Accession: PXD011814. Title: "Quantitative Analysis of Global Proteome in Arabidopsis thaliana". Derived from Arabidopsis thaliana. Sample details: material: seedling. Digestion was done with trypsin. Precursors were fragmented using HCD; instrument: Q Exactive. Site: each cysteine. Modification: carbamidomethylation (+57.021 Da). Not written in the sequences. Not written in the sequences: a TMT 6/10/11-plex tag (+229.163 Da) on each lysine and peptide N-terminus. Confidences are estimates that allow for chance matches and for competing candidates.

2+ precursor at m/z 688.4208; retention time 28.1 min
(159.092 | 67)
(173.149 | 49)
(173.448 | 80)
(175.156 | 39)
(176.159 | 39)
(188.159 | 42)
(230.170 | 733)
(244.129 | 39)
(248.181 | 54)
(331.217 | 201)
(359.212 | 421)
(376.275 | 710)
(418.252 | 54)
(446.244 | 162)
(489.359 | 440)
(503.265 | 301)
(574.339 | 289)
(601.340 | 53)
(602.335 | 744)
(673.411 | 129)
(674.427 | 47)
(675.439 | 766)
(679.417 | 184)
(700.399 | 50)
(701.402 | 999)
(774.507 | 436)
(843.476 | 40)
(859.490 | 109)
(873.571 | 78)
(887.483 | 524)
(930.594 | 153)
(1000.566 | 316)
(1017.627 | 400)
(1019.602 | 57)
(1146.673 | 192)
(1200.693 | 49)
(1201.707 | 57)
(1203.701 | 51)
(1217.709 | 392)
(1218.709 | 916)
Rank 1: ESGVVWLK (confidence 99%)
Mods: only the fixed ones | Molecular formula: C59[13C]8H108N12[15N]2O16 | Theoretical neutral mass: 1374.8277 Da | Precursor error: -0.5 ppm | Matched intensity: 79% | Bonds covered: 7 of 7 | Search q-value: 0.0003 | Measured neutral mass: 1374.827 Da | Order not shown by the fragments: none
Fragment annotation:
W immonium: 159.092
cleaved tag: 230.170
int. SGV: 244.129
a1: 331.217
b1: 359.212
y1: 376.275
a2: 418.252
b2: 446.244
y2: 489.359
b3: 503.265
a4: 574.339
b4: 602.335
a5: 673.411
y3: 675.439
precursor-H2O++: 679.417
b5: 701.402
y4: 774.507
a6: 859.490
y5: 873.571
b6: 887.483
y6: 930.594
b7: 1000.566
y7: 1017.627